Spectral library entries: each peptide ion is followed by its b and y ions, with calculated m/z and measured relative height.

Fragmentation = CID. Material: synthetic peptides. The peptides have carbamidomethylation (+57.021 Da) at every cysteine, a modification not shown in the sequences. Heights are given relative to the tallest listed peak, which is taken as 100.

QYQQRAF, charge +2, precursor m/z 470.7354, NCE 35
peak_mz 166.086 intensity 38 ann y1
peak_mz 237.123 intensity 25 ann y2
peak_mz 292.129 intensity 12 ann b2
peak_mz 325.174 intensity 25 ann y5++
peak_mz 388.196 intensity 38 ann b6++
peak_mz 393.224 intensity 100 ann y3
peak_mz 420.188 intensity 25 ann b3
peak_mz 521.283 intensity 100 ann y4
peak_mz 649.342 intensity 38 ann y5

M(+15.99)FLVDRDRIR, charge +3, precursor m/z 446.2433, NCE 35
peak_mz 222.656 intensity 33 ann y3++
peak_mz 295.111 intensity 8 ann b2
peak_mz 358.220 intensity 83 ann y5++
peak_mz 408.195 intensity 17 ann b3
peak_mz 415.733 intensity 100 ann y6++
peak_mz 465.267 intensity 8 ann y7++
peak_mz 521.809 intensity 42 ann y8++
peak_mz 525.263 intensity 17 ann b8++
peak_mz 581.805 intensity 8 ann b9++

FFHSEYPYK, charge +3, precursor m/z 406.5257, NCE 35
peak_mz 147.113 intensity 8 ann y1
peak_mz 204.118 intensity 15 ann y3++
peak_mz 260.121 intensity 2 ann b4++
peak_mz 285.650 intensity 9 ann y4++
peak_mz 310.176 intensity 21 ann y2
peak_mz 324.642 intensity 14 ann b5++
peak_mz 393.687 intensity 5 ann y6++
peak_mz 432.203 intensity 7 ann b3
peak_mz 454.701 intensity 15 ann b7++
peak_mz 462.217 intensity 15 ann y7++
peak_mz 519.235 intensity 2 ann b4
peak_mz 535.751 intensity 100 ann y8++
peak_mz 570.292 intensity 16 ann y4
peak_mz 648.278 intensity 10 ann b5
peak_mz 699.335 intensity 2 ann y5
peak_mz 786.367 intensity 4 ann y6
peak_mz 811.341 intensity 6 ann b6

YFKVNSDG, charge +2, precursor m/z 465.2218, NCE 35
peak_mz 191.066 intensity 4 ann y2
peak_mz 278.098 intensity 4 ann y3
peak_mz 311.139 intensity 38 ann b2
peak_mz 392.141 intensity 7 ann y4
peak_mz 427.706 intensity 100 ann b7++
peak_mz 439.234 intensity 7 ann b3
peak_mz 491.210 intensity 6 ann y5
peak_mz 538.302 intensity 7 ann b4
peak_mz 619.305 intensity 98 ann y6
peak_mz 652.345 intensity 9 ann b5
peak_mz 739.377 intensity 8 ann b6
peak_mz 766.373 intensity 12 ann y7
peak_mz 854.404 intensity 1 ann b7

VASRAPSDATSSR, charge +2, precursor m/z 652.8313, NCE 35
peak_mz 410.693 intensity 1 ann y8++
peak_mz 414.246 intensity 11 ann b4
peak_mz 450.231 intensity 3 ann y4
peak_mz 485.283 intensity 5 ann b5
peak_mz 521.268 intensity 95 ann y5
peak_mz 522.259 intensity 18 ann b11++
peak_mz 524.263 intensity 2 ann y10++
peak_mz 567.779 intensity 3 ann y11++
peak_mz 636.295 intensity 6 ann y6
peak_mz 669.368 intensity 1 ann b7
peak_mz 723.327 intensity 2 ann y7
peak_mz 784.395 intensity 100 ann b8
peak_mz 820.380 intensity 33 ann y8
peak_mz 855.432 intensity 5 ann b9
peak_mz 891.417 intensity 23 ann y9
peak_mz 956.480 intensity 5 ann b10
peak_mz 1043.512 intensity 3 ann b11
peak_mz 1130.544 intensity 4 ann b12

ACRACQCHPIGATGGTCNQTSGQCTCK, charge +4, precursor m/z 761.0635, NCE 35
peak_mz 307.143 intensity 5 ann y2
peak_mz 408.191 intensity 6 ann y3
peak_mz 471.194 intensity 5 ann y8++
peak_mz 522.700 intensity 2 ann b8++
peak_mz 535.224 intensity 2 ann y9++
peak_mz 566.913 intensity 8 ann b16+++
peak_mz 568.222 intensity 19 ann y4
peak_mz 592.245 intensity 6 ann y10++
peak_mz 627.768 intensity 8 ann b10++
peak_mz 656.279 intensity 2 ann b11++
peak_mz 658.271 intensity 9 ann b18+++
peak_mz 672.260 intensity 5 ann y11++
peak_mz 691.797 intensity 3 ann b12++
peak_mz 696.280 intensity 9 ann y5
peak_mz 700.957 intensity 47 ann b19+++
peak_mz 712.307 intensity 3 ann y20+++
peak_mz 722.784 intensity 3 ann y12++
peak_mz 734.640 intensity 100 ann b20+++
peak_mz 742.321 intensity 8 ann b13++
peak_mz 753.302 intensity 38 ann y6
peak_mz 770.832 intensity 3 ann b14++
peak_mz 782.658 intensity 3 ann b22+++
peak_mz 799.343 intensity 8 ann b15++
peak_mz 825.344 intensity 28 ann b23+++
peak_mz 840.334 intensity 42 ann y7
peak_mz 849.867 intensity 19 ann b16++
peak_mz 878.688 intensity 16 ann b24+++
peak_mz 907.333 intensity 3 ann b7
peak_mz 929.882 intensity 27 ann b17++
peak_mz 941.382 intensity 33 ann y8
peak_mz 986.903 intensity 11 ann b18++
peak_mz 1050.933 intensity 14 ann b19++
peak_mz 1069.440 intensity 3 ann y9
peak_mz 1101.456 intensity 2 ann b20++
peak_mz 1183.483 intensity 2 ann y10

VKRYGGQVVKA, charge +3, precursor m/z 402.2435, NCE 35
peak_mz 192.640 intensity 2 ann b3++
peak_mz 218.150 intensity 21 ann y2
peak_mz 228.171 intensity 8 ann b2
peak_mz 274.171 intensity 8 ann b4++
peak_mz 301.187 intensity 4 ann y6++
peak_mz 317.218 intensity 13 ann y3
peak_mz 329.698 intensity 15 ann y7++
peak_mz 331.193 intensity 6 ann b6++
peak_mz 384.272 intensity 60 ann b3
peak_mz 395.222 intensity 15 ann b7++
peak_mz 416.287 intensity 13 ann y4
peak_mz 444.756 intensity 65 ann b8++
peak_mz 489.280 intensity 62 ann y9++
peak_mz 494.290 intensity 100 ann b9++
peak_mz 544.345 intensity 2 ann y5
peak_mz 553.327 intensity 50 ann y10++
peak_mz 558.338 intensity 67 ann b10++
peak_mz 661.378 intensity 2 ann b6
peak_mz 789.437 intensity 4 ann b7
peak_mz 987.573 intensity 6 ann b9

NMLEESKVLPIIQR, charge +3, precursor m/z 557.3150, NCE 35
peak_mz 175.119 intensity 1 ann y1
peak_mz 246.091 intensity 5 ann b2
peak_mz 303.178 intensity 3 ann y2
peak_mz 313.703 intensity 44 ann y5++
peak_mz 359.175 intensity 5 ann b3
peak_mz 370.245 intensity 13 ann y6++
peak_mz 416.262 intensity 14 ann y3
peak_mz 466.231 intensity 16 ann b8++
peak_mz 488.217 intensity 2 ann b4
peak_mz 522.773 intensity 50 ann b9++
peak_mz 527.343 intensity 3 ann y9++
peak_mz 529.346 intensity 10 ann y4
peak_mz 571.300 intensity 4 ann b10++
peak_mz 591.864 intensity 5 ann y10++
peak_mz 617.260 intensity 2 ann b5
peak_mz 626.398 intensity 100 ann y5
peak_mz 627.842 intensity 40 ann b11++
peak_mz 656.385 intensity 19 ann y11++
peak_mz 684.384 intensity 4 ann b12++
peak_mz 704.292 intensity 3 ann b6
peak_mz 712.927 intensity 56 ann y12++
peak_mz 739.482 intensity 6 ann y6
peak_mz 748.413 intensity 2 ann b13++
peak_mz 778.447 intensity 1 ann y13++
peak_mz 832.387 intensity 5 ann b7
peak_mz 838.551 intensity 2 ann y7
peak_mz 931.455 intensity 31 ann b8
peak_mz 1044.539 intensity 19 ann b9

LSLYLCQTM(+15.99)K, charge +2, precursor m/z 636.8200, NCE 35
peak_mz 201.123 intensity 4 ann b2
peak_mz 294.148 intensity 6 ann y2
peak_mz 314.207 intensity 6 ann b3
peak_mz 395.196 intensity 17 ann y3
peak_mz 398.688 intensity 3 ann y6++
peak_mz 477.271 intensity 23 ann b4
peak_mz 480.220 intensity 10 ann y7++
peak_mz 523.254 intensity 16 ann y4
peak_mz 536.762 intensity 76 ann y8++
peak_mz 580.278 intensity 14 ann y9++
peak_mz 590.355 intensity 20 ann b5
peak_mz 683.285 intensity 99 ann y5
peak_mz 750.385 intensity 7 ann b6
peak_mz 796.369 intensity 100 ann y6
peak_mz 878.444 intensity 8 ann b7
peak_mz 959.432 intensity 75 ann y7
peak_mz 979.492 intensity 4 ann b8
peak_mz 1072.517 intensity 19 ann y8
peak_mz 1126.527 intensity 12 ann b9
peak_mz 1159.549 intensity 6 ann y9

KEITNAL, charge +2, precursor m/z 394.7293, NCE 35
peak_mz 132.102 intensity 22 ann y1
peak_mz 203.139 intensity 9 ann y2
peak_mz 258.145 intensity 2 ann b2
peak_mz 293.663 intensity 1 ann b5++
peak_mz 317.182 intensity 5 ann y3
peak_mz 329.182 intensity 22 ann b6++
peak_mz 371.229 intensity 27 ann b3
peak_mz 418.230 intensity 13 ann y4
peak_mz 472.277 intensity 9 ann b4
peak_mz 531.314 intensity 3 ann y5
peak_mz 586.320 intensity 16 ann b5
peak_mz 657.357 intensity 100 ann b6

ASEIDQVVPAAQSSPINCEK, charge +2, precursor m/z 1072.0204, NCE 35
peak_mz 516.230 intensity 1 ann b5
peak_mz 550.229 intensity 3 ann y4
peak_mz 644.289 intensity 2 ann b6
peak_mz 743.357 intensity 11 ann b7
peak_mz 760.366 intensity 11 ann y6
peak_mz 814.409 intensity 4 ann y15++
peak_mz 842.425 intensity 26 ann b8
peak_mz 847.398 intensity 5 ann y7
peak_mz 934.430 intensity 7 ann y8
peak_mz 1010.515 intensity 4 ann b10
peak_mz 1036.502 intensity 2 ann y19++
peak_mz 1062.488 intensity 5 ann y9
peak_mz 1081.552 intensity 1 ann b11
peak_mz 1133.526 intensity 6 ann y10
peak_mz 1204.563 intensity 2 ann y11
peak_mz 1209.611 intensity 2 ann b12
peak_mz 1296.643 intensity 2 ann b13
peak_mz 1301.615 intensity 100 ann y12
peak_mz 1383.675 intensity 5 ann b14
peak_mz 1400.684 intensity 21 ann y13
peak_mz 1499.752 intensity 2 ann y14
peak_mz 1593.812 intensity 1 ann b16

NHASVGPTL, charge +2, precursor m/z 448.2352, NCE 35
peak_mz 132.102 intensity 6 ann y1
peak_mz 233.150 intensity 4 ann y2
peak_mz 252.109 intensity 13 ann b2
peak_mz 323.146 intensity 9 ann b3
peak_mz 330.202 intensity 28 ann y3
peak_mz 332.164 intensity 7 ann b7++
peak_mz 382.688 intensity 100 ann b8++
peak_mz 387.224 intensity 39 ann y4
peak_mz 410.178 intensity 18 ann b4
peak_mz 486.292 intensity 19 ann y5
peak_mz 509.247 intensity 38 ann b5
peak_mz 566.268 intensity 55 ann b6
peak_mz 573.324 intensity 4 ann y6
peak_mz 644.361 intensity 3 ann y7
peak_mz 663.321 intensity 6 ann b7
peak_mz 764.369 intensity 57 ann b8

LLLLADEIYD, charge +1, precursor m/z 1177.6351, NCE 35
peak_mz 340.259 intensity 1 ann b3
peak_mz 453.344 intensity 2 ann b4
peak_mz 524.381 intensity 5 ann b5
peak_mz 639.408 intensity 5 ann b6
peak_mz 725.299 intensity 2 ann y6
peak_mz 768.450 intensity 70 ann b7
peak_mz 838.383 intensity 4 ann y7
peak_mz 881.534 intensity 100 ann b8
peak_mz 951.467 intensity 5 ann y8
peak_mz 1044.598 intensity 72 ann b9
peak_mz 1064.551 intensity 1 ann y9